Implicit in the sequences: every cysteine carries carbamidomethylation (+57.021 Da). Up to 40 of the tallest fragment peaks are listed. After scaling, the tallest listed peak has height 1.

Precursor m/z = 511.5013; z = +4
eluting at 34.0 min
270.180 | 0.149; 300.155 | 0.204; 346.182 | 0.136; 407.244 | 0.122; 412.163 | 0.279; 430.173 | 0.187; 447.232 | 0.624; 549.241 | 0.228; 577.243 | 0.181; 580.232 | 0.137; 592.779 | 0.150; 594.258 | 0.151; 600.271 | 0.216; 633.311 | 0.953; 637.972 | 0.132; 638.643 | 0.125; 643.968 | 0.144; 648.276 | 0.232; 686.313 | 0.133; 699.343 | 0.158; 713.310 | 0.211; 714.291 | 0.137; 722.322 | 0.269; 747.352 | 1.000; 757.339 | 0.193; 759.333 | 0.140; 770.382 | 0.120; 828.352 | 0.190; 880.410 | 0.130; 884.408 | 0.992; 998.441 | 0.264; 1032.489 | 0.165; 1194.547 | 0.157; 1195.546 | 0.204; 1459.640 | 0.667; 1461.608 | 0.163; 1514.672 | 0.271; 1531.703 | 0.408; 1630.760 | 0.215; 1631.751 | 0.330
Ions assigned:
| m/z | ion |
|---|---|
| 346.182 | y3 |
| 447.232 | y4 |
| 633.311 | y5 |
| 747.352 | y6 |
| 884.408 | y7 |
| 1194.547 | y9 |
| 1531.703 | y12 |
| 1630.760 | y13 |
| 643.968 | y16+++ |
| 722.322 | y11-NH3++ |
| 1514.672 | y12-NH3 |
| 757.339 | y12-H2O++ |
| 270.180 | int. AVV |
| 300.155 | int. EAV |
| 407.244 | int. VVAH |
| 412.163 | int. HEY-H2O |
| 430.173 | int. HEY |
| 577.243 | int. HEYF |
| 1195.546 | y9 iso1 |
| 1631.751 | y13 iso1 |
Suggested sequence: IEAVVAHEYFHNWTGNR
Confidence: 0.99
Elemental formula: C93H131N27O26
Theoretical neutral mass: 2041.9759 Da
Bonds covered: 9 of 16
Source protein: Aminopeptidase N (pepN, P37893)
Location: 293-309
Organism: Caulobacter vibrioides
Precursor neutral mass: 2041.976 Da
Order not fixed by the main ion series: E2-V4, A6-E8, Y9-F10, G15-R17

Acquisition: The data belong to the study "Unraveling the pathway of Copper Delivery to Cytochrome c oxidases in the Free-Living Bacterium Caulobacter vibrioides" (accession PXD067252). Origin (species): Caulobacter vibrioides NA1000. The sample: strain: NA1000; material: whole cells. Protease for the digest: trypsin. The mass spectrometer was timsTOF Pro.